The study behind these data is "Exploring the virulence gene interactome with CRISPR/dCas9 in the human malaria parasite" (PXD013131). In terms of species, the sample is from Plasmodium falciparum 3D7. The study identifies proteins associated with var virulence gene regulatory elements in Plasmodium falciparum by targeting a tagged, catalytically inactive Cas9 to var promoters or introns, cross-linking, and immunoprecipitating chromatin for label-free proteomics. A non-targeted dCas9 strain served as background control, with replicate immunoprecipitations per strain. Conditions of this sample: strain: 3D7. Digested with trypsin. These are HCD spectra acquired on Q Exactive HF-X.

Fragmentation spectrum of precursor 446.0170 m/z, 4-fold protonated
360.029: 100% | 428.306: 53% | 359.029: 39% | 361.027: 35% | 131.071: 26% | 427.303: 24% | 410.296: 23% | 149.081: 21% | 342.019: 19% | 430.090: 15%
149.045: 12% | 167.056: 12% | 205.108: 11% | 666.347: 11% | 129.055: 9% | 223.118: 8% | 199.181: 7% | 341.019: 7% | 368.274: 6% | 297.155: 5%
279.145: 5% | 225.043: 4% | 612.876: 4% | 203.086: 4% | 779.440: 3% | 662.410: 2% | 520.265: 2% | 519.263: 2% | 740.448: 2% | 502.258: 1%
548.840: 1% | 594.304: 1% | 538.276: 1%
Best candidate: AMVGVVGAGGRIDKPILK, good, 90%
Formula: C79H141N23O21S; Theoretical neutral mass: 1780.0393 Da; Explained intensity: 3%; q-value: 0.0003; Protein match: 60S ribosomal protein L2 (PF3D7_0516900, Q8I3T9); Residues: 164-181; Organism: Plasmodium falciparum; Measured neutral mass: 1780.039 Da; Residues the ladder does not order: A1-M2, G4-V5, G7-A8, G9-K18
Marked peaks: 548.840 (y10^2+), 612.876 (y12^2+ +GA), 662.410 (y13^2+ +V), 740.448 (y15^2+ +GV), 203.086 (b2 +AM)